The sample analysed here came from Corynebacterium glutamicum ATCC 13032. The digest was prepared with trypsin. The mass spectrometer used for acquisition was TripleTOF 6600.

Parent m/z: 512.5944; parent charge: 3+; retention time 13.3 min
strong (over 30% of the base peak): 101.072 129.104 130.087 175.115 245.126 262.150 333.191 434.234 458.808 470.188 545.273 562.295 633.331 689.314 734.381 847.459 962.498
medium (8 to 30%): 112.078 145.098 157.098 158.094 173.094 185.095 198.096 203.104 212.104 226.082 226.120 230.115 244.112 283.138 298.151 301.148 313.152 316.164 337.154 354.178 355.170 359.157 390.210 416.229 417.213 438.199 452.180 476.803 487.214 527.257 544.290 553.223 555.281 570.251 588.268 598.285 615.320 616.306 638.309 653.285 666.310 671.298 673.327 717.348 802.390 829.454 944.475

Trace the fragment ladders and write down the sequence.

The precursor, m/z 512.5944 with charge state 3+, has neutral mass 1534.761 Da.

y ions in order from the C-terminus, measured from water plus a proton (19.018):
y2 262.150: +243.132 = tentatively D + K, or R + S, order unknown
y3 333.191: +71.041 = A
y4 434.234: +101.043 = T
y5 562.295: +128.061 = Q
y6 633.331: +71.036 = A
y7 734.381: +101.050 = T
y8 847.459: +113.078 = L/I
y9 962.498: +115.039 = D
The whole peptide (MH+) lies 573.27 above the last y ion, matching residues not identified by this step

b ladder (N-terminus first), start = proton (1.007):
b2 203.104: +202.097 = tentatively A + M, or C + V, or T + T, order unknown
b? 689.314: +486.210 = residues not identified by this step
b? 802.390: +113.076 = L/I

From b 203.104, y 962.498 and the neutral mass: 371.17 = residues not identified by this step

The steps fix [202.097 Da][371.17 Da]DLTAQTA[243.132 Da], where a mass stands for residues that they leave open. Read L as L or I.

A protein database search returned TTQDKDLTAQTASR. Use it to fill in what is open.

TT accounts for the 202.097 gap (calc. 202.095).
QDK accounts for the 371.17 gap (calc. 371.180).
SR accounts for the 243.132 gap (calc. 243.133).
Peptide mass: 1534.759 Da (calculated).

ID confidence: 99%
Explained peaks: 262.150 y2, 333.191 y3, 434.234 y4, 562.295 y5, 633.331 y6, 734.381 y7, 847.459 y8, 962.498 y9, 203.104 b2, 689.314 b6, 802.390 b7, 158.094 y1-NH3, 245.126 y2-NH3, 316.164 y3-NH3, 416.229 y4-H2O, 417.213 y4-NH3, 544.290 y5-H2O, 545.273 y5-NH3, 615.320 y6-H2O, 616.306 y6-NH3, 717.348 y7-NH3, 829.454 y8-H2O, 944.475 y9-H2O, 185.095 b2-H2O, 313.152 b3-H2O, 671.298 b6-H2O, 145.098 int(TA-CO), 173.094 int(TA), 212.104 int(TQ-H2O), 230.115 int(TQ), 359.157 int(DKD), 487.214 int(QDKD), 101.072 Q immonium